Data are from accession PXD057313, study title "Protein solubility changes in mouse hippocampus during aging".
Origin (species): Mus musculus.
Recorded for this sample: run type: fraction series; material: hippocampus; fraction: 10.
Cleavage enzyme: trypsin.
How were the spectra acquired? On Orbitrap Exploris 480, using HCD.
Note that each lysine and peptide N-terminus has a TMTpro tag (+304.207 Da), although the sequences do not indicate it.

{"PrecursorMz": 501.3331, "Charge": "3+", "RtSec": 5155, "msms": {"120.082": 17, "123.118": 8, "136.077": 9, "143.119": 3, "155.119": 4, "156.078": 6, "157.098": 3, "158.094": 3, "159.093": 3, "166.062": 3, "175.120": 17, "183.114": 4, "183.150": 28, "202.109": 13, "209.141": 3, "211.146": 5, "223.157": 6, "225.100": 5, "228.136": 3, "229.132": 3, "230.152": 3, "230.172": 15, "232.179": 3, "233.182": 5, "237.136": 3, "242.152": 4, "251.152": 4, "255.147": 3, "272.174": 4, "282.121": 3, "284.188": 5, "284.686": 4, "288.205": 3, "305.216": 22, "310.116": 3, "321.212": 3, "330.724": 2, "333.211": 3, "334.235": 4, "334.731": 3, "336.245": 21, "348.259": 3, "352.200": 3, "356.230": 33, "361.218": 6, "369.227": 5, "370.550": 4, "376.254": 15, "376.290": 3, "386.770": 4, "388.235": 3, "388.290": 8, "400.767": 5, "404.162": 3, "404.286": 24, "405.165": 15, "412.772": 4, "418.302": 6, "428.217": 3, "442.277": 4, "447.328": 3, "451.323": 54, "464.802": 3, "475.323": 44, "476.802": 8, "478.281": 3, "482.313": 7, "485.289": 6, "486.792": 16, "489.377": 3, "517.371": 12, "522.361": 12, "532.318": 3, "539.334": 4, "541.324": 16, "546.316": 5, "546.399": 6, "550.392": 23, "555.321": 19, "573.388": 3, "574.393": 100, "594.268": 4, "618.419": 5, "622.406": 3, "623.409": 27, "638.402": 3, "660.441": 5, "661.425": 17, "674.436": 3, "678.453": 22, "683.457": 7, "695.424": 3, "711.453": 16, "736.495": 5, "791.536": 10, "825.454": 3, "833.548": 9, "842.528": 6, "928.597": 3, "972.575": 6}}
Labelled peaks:
y(1): 451.32
y(2): 550.39
y(3): 678.45
y(4): 791.54
y(5): 928.60
y(5)^2+: 464.80
b(1): 376.25
b(2): 475.32
b(3): 574.39
b(4): 711.45
b(4)^2+: 356.23
b(5)^2+: 412.77
b(6)^2+: 476.80
y(3)-H2O: 660.44
y(3)-NH3: 661.43
a(1): 348.26
a(2): 447.33
a(3): 546.40
a(4): 683.46
internal VHIQ: 478.28
whole tag: 305.22
Plausible peptides:
  AVVHIQVK - confident
PTMs: only the fixed ones
Calculated mass: 1500.9637 Da
Mass error: +9.1 ppm
Matched intensity: 44%
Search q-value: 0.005
Source protein: Calsyntenin-2 (Clstn2, Q9ER65)
Taxon: Mus musculus
Neutral mass: 1500.977 Da